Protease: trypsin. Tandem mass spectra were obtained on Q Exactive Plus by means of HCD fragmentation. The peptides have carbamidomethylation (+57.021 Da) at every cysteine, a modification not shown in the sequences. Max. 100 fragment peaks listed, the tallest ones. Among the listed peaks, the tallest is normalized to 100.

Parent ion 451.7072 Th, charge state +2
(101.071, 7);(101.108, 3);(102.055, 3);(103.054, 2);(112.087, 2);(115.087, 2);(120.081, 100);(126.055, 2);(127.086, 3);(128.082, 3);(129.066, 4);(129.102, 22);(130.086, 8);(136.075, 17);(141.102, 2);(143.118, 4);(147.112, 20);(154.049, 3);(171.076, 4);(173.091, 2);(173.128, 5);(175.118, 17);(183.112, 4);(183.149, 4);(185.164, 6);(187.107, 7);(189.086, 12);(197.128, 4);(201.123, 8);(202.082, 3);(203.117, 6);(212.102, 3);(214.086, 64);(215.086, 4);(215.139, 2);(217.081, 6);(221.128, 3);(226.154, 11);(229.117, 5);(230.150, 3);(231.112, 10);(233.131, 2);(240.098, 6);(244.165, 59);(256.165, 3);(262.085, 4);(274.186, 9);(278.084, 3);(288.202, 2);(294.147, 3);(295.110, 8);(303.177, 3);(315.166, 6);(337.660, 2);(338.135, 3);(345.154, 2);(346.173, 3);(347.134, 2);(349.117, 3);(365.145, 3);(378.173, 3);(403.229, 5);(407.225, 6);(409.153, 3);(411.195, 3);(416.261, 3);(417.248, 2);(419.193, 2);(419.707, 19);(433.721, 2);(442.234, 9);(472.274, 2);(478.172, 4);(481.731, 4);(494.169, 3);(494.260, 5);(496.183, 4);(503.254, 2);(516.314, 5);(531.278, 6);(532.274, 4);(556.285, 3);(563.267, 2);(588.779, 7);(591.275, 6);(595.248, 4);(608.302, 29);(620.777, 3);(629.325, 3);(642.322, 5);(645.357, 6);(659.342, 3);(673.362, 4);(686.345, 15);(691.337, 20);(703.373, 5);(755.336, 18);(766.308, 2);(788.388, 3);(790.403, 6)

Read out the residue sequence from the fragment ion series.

From precursor m/z 451.7072 and charge 2+, the neutral mass comes to 901.400 Da.

y ladder, read from the C-terminal end, beginning with water plus a proton (19.018):
y1 147.112: +128.094 = K
y2 244.165: +97.053 = P
y3 407.225: +163.060 = Y
y4 494.260: +87.035 = S
y5 608.302: +114.042 = N
y6 755.336: +147.034 = M(+15.99)
End of the y ladder to MH+: 147.07 = F

Beginning at a proton (1.007), read the b ions from the N-terminus:
b2 295.110: +294.103 = a gap (could be F + M(+15.99), or M + Y, in either order)
b3 409.153: +114.043 = N
b4 496.183: +87.030 = S
MH+ - H2O - last b ion: 388.21 = an open gap

Assigned peptide FM[Oxidation]NSYPK, theoretical mass 901.400 Da.

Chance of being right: 0.99
What each peak is: 101.108 = Imm-K; 120.081 = Imm-F; 129.102 = y1-H2O; 130.086 = y1-NH3; 136.075 = Imm-Y; 147.112 = y1; 226.154 = y2-H2O; 231.112 = b2-CH4SO; 244.165 = y2; 295.110 = b2; 345.154 = b3-CH4SO; 346.173 = y6-CH4SO²⁺; 347.134 = int. NSY-H2O; 349.117 = int. M[Oxidation]NS; 365.145 = int. NSY; 378.173 = y6²⁺; 407.225 = y3; 409.153 = b3; 419.707 = parent-CH4SO²⁺; 478.172 = b4-H2O; 494.260 = y4; 496.183 = b4; 591.275 = y5-NH3; 595.248 = b5-CH4SO; 608.302 = y5; 691.337 = y6-CH4SO; 755.336 = y6